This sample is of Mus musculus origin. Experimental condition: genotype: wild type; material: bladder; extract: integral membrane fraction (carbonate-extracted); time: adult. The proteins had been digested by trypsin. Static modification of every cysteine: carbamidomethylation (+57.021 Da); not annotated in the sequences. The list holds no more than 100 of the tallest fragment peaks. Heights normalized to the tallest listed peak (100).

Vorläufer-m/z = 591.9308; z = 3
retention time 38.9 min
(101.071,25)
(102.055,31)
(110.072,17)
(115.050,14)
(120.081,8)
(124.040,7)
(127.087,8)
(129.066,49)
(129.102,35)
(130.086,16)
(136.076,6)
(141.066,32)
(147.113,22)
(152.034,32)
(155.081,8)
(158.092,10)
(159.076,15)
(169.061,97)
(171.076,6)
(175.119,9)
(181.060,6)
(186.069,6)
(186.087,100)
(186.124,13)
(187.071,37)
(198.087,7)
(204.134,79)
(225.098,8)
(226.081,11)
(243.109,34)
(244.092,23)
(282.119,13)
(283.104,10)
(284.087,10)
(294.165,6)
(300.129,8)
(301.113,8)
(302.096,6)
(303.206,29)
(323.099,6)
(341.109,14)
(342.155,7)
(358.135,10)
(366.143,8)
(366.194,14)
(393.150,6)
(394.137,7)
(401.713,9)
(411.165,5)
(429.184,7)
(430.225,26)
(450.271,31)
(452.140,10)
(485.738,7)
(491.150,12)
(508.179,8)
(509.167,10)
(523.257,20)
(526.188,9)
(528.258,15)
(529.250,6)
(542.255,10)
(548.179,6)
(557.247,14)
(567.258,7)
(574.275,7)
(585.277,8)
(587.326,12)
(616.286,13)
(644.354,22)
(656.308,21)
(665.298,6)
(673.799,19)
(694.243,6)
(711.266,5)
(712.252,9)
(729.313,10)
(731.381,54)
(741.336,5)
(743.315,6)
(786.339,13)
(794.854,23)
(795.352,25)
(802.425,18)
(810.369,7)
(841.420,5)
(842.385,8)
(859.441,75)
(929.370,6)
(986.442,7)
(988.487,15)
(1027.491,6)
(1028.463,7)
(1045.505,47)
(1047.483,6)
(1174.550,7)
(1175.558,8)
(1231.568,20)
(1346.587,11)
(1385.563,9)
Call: GQGGQDGEGEGASGHFVGK (very strong, 99%)
Formula: C72H108N24O29
Monoisotopic mass: 1772.7714 Da
Mass error: -0.5 ppm
Intensity explained: 79%
Bond coverage: 17 of 18
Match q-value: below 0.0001
Order not fixed by the main ion series: G1-Q2
Peak identities: 186.09 is b2; 169.06 is b2-NH3; 204.13 is y2; 859.44 is y9; 731.38 is y7; 129.07 is int. GA; 1045.51 is y11; 187.07 is int. GE; 129.10 is y1-H2O; 243.11 is b3; 141.07 is int. AS-H2O; 102.06 is immonium E; 450.27 is y4; 303.21 is y3; 430.23 is y9^2+; 795.35 is y17^2+ iso1; 101.07 is immonium Q; 244.09 is int. QD; 794.85 is y17^2+; 644.35 is y6; 147.11 is y1; 523.26 is y11^2+; 1231.57 is y13; 673.80 is y14^2+; 802.43 is y8; 110.07 is immonium H; 130.09 is y1-NH3; 159.08 is int. AS; 988.49 is y10; 115.05 is int. GG; 366.19 is y7^2+; 282.12 is b4-H2O; 186.12 is y2-H2O; 616.29 is y13^2+; 786.34 is y17-NH3^2+; 587.33 is y5; 226.08 is b3-NH3; 1346.59 is y14; 284.09 is int. DGE-H2O; 729.31 is y15-NH3^2+; 358.14 is int. GGQD; 283.10 is b4-NH3; 158.09 is a2; 526.19 is b6-NH3; 712.25 is b8-NH3; 401.71 is y8^2+; 300.13 is b4; 120.08 is immonium F; 225.10 is b3-H2O; 1175.56 is y12 iso1; 301.11 is int. GQD; 1174.55 is y12; 342.16 is int. GHF; 485.74 is y10-H2O^2+; 302.10 is int. DGE; 1027.49 is y11-H2O; 294.17 is y5^2+; 711.27 is b8-H2O; 411.17 is b5-NH3